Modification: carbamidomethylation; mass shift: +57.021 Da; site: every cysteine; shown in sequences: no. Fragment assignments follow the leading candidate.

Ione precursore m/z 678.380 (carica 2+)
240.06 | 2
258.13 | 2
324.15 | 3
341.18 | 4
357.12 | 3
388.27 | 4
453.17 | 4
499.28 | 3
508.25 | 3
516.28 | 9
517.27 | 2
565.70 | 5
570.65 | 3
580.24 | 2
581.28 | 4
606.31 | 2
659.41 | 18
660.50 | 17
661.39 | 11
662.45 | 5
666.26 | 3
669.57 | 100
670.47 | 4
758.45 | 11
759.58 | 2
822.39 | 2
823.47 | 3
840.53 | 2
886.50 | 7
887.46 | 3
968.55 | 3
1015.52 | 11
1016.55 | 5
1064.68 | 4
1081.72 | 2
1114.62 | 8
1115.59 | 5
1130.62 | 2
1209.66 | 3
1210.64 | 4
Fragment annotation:
* 388.27 = y(3)+ +IQK
* 516.28 = y(4)+ +Q
* 659.41 = y(5)+ +E[Methyl]
* 758.45 = y(6)+ +V
* 886.50 = y(7)+ +Q
* 1015.52 = y(8)+ +E
* 508.25 = y(8)++
* 1114.62 = y(9)+ +V
* 341.18 = b(3)+ +QLV
* 840.53 = b(7)+
* 968.55 = b(8)+ +Q
* 1081.72 = b(9)+ +I
* 258.13 = y(2)-NH3+
* 1210.64 = y(10)-NH3+
* 324.15 = b(3)-NH3+
* 453.17 = b(4)-NH3+
* 580.24 = b(5)-H2O+
* 581.28 = b(5)-NH3+
* 822.39 = b(7)-H2O+
* 823.47 = b(7)-NH3+
* 1064.68 = b(9)-NH3+
* 669.57 = precursor-H2O++
* 517.27 = y(4)+ isotope
* 759.58 = y(6)+ isotope
* 887.46 = y(7)+ isotope
* 1016.55 = y(8)+ isotope
* 1115.59 = y(9)+ isotope
Peptide call: QLVEQVE[Methyl]QIQK
Posterior probability: 90%
PTMs: methylation on E7
Bond coverage: 8 of 10
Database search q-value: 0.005
Protein match: Transmembrane emp24 domain-containing protein 9 (TMED9, Q9BVK6)
Protein positions: 170-180
Taxon: Homo sapiens
Order not shown by the fragments: Q1-L2, Q10-K11

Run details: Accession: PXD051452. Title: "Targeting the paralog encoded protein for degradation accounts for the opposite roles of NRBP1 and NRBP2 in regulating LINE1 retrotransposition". Organism of origin: Homo sapiens. The sample: strain: MCF-7; material: cells; extract: immunoprecipitate, in-gel trypsin digest. Digestion was done with trypsin. Fragments were measured at unit resolution, so match them within 0.5 m/z.